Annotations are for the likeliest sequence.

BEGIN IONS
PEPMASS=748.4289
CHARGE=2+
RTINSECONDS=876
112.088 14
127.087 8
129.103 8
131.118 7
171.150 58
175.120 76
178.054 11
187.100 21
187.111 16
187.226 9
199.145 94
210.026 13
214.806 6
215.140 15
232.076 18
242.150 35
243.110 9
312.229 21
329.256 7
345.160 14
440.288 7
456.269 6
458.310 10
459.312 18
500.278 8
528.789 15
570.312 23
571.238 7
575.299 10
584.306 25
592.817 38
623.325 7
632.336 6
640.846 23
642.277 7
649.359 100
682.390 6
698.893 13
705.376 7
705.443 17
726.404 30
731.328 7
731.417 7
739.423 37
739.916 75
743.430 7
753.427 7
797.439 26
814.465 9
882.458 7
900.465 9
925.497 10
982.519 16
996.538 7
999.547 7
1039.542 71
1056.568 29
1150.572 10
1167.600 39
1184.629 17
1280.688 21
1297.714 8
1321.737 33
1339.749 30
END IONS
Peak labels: y1 at 175.120, y7 at 743.430, y8 at 814.465, y10 at 999.547, y10^2 at 500.278, y11 at 1056.568, y11^2 at 528.789, y12 at 1184.629, y12^2 at 592.817, y13 at 1297.714, y13^2 at 649.359, y14^2 at 698.893, b2 at 199.145, b3 at 312.229, b4 at 440.288, b7 at 682.390, b8 at 753.427, b14 at 1321.737, y4-NH3 at 456.269, y5-NH3 at 570.312, y7-NH3 at 726.404, y8-NH3 at 797.439, y9-NH3 at 925.497, y10-NH3 at 982.519, y11-NH3 at 1039.542, y12-NH3 at 1167.600, y12-NH3^2 at 584.306, y13-NH3 at 1280.688, y13-NH3^2 at 640.846, a2 at 171.150, p-H2O^2 at 739.423, p-NH3^2 at 739.916, internal IQ at 242.150, internal QGG at 243.110, immonium R-NH3 at 112.088
Top candidate: VVIQGGQAGVNAARR [0.99]
PTMs: none
Elemental formula: C62H110N24O19
Stretches of unproven order: G6-Q7, G9-R14

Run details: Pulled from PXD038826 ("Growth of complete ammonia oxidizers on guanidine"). Taxonomy: Candidatus Nitrospira inopinata. Protease: trypsin. Tandem mass spectra were obtained on Q Exactive HF by means of HCD fragmentation.